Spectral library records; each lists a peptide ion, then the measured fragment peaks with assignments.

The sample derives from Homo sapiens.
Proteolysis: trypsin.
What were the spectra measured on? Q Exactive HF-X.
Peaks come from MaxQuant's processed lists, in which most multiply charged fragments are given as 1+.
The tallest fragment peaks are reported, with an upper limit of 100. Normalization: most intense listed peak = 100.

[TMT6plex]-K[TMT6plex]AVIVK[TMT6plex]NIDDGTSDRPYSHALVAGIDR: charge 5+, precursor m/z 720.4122
102.055	2	?
110.072	18	imm. H
112.087	2	imm. R-NH3
120.081	4	?
136.076	6	imm. Y
143.118	2	?
155.126	3	?
156.124	3	?
158.093	2	y1-NH3
173.150	2	?
175.120	29	y1
176.160	2	?
230.171	26	whole tag
248.182	7	?
273.120	3	y2-NH3
294.219	3	b1++
315.740	3	?
376.277	5	?
460.253	5	y4
531.290	15	y5
559.435	5	a1
630.360	12	y6
649.851	2	y12++
658.467	7	b2
666.723	2	?
717.013	6	p-NH3^5
717.211	15	p-NH3^5 M+1
717.412	12	p-NH3^5 M+2
717.611	7	p-NH3^5 M+3
729.541	6	a3
743.440	14	y7
757.536	15	b3
814.481	9	y8
823.461	2	?
870.621	10	b4
892.572	2	b10++
951.538	5	y9
969.690	6	b5
981.534	2	?
1038.575	2	y10
1080.035	3	?
1285.872	5	?
1298.686	6	y12
1326.950	5	b6
1407.803	3	?
1437.765	2	y13-NH3
1440.991	14	b7
1454.790	16	y13
1514.985	5	?
1526.080	3	a8
1554.076	6	b8
1669.104	30	b9
1776.053	2	?
1784.131	27	b10
1797.908	2	y17-NH3
1814.922	26	y17
1841.145	2	b11
1862.084	4	?
1929.950	14	y18
2026.149	4	?
2044.975	9	y19
2096.186	6	?
2127.234	2	b14-NH3
2144.258	2	b14
2272.105	4	y21
2283.336	4	b15-NH3
2300.363	11	b15
2599.439	2	?
2619.521	3	a18
2629.485	2	b18-H2O
2647.510	10	b18
2676.188	2	?
2720.592	2	?
2723.600	3	?
2728.437	4	y23
2738.564	3	?
2740.556	2	?
2756.576	43	a19
2766.554	12	b19-H2O
2784.571	46	b19
2827.615	6	a20
2841.515	7	y24
2855.609	51	b20
2878.703	13	?
2940.696	4	?
2952.680	3	?
2967.686	10	?
3012.627	5	?
3039.758	2	a22
3067.763	7	b22
3138.809	2	b23
3266.780	2	?
3270.791	3	?
3283.798	2	?
3288.805	7	?
3368.879	6	?
3408.895	2	?
3424.911	22	?
3441.923	100	?
3471.920	4	?
Reliability: very strong